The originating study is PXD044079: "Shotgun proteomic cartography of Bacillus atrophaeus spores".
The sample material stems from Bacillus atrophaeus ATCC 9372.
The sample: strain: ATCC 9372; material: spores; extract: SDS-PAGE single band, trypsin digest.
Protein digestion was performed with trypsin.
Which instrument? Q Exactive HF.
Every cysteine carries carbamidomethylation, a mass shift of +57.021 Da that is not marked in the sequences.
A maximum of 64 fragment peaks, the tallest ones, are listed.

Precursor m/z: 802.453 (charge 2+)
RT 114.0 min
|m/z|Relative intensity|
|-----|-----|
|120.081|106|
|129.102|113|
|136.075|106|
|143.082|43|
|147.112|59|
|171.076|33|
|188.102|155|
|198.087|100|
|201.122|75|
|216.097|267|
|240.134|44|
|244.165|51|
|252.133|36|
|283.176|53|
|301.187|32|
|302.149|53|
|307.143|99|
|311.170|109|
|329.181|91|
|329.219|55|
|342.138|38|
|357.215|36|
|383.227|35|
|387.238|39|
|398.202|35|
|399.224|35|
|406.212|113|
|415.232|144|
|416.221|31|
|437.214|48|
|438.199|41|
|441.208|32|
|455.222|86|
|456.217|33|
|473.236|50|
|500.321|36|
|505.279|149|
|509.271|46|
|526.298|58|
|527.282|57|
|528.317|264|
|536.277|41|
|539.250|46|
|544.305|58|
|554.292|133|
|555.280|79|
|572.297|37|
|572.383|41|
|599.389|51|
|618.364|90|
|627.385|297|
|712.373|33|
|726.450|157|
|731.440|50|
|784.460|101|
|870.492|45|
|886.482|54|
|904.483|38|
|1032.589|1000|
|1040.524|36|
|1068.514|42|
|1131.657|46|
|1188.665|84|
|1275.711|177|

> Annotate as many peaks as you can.
120.08 is Imm-F | 129.10 is y1-H2O | 147.11 is y1 | 188.10 is a2 | 198.09 is b2-H2O | 201.12 is int LS | 216.10 is b2 | 301.19 is a3 | 302.15 is int PGF | 307.14 is y2 | 311.17 is b3-H2O | 329.18 is b3 | 357.22 is int LSGV | 398.20 is b4-H2O | 406.21 is y3 | 415.23 is int PGFL | 455.22 is b5-H2O | 473.24 is b5 | 505.28 is y4 | 528.32 is int PGFLL | 544.31 is a6 | 554.29 is b6-H2O | 555.28 is b6-NH3 | 572.30 is b6 | 618.36 is y5 | 627.39 is int PGFLLV | 731.44 is y6 | 1032.59 is y9 | 1131.66 is y10 | 1188.67 is y11 | 1275.71 is y12

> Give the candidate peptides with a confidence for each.
NTLSGVPGFLLVVCK
Conf.: probable

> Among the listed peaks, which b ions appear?
b2, b3, b5 and b6.

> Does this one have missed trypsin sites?
No.